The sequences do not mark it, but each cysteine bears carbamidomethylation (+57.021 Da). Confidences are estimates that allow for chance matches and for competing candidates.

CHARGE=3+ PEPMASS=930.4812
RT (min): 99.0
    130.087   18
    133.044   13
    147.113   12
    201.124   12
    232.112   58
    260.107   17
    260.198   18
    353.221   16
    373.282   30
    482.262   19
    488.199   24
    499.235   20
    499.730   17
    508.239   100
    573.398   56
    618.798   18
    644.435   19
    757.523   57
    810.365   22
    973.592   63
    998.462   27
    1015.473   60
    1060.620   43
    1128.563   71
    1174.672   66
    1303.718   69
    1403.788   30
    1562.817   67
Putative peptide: DDKELQTNALVCVENSTDLASILIK (prob. 0.99)
Molecular formula: C118H201N31O44S; Calculated monoisotopic mass: 2788.4164 Da; Precursor error: +1.9 ppm; Intensity explained: 87%; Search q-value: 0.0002; Protein: Titin (Ttn, A2ASS6); Protein positions: 28698-28722; Stretches of unproven order: D1-E4, L5-A9, C12-V13, T17-D18, S21-I22
Fragment annotation:
130.087,y1-NH3
133.044,Imm-C(cam)
147.113,y1
201.124,SI internal
232.112,VC-CO internal
260.107,VC internal
260.198,y2
373.282,y3
488.199,b4
499.235,b9-H2O 2+
499.730,b9-NH3 2+
508.239,b9 2+
573.398,y5
644.435,y6
757.523,y7
973.592,y9
1015.473,b9
1060.620,y10
1128.563,b10
1174.672,y11
1303.718,y12
1562.817,y14

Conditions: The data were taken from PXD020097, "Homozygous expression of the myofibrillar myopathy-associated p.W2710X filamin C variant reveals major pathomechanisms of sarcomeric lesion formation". Sample: Mus musculus. Laser microdissection of type I and II soleus fiber sarcoplasm; formic acid lysis, reduction/alkylation, tryptic digestion; ~200 ng peptides on UltiMate 3000 nano LC coupled to Q Exactive, label-free DDA; Mascot search, spectral counting. Conditions of this sample: material: soleus muscle fiber sarcoplasm, laser-microdissected; extract: tryptic digest. enzyme=trypsin. Recorded on Q Exactive.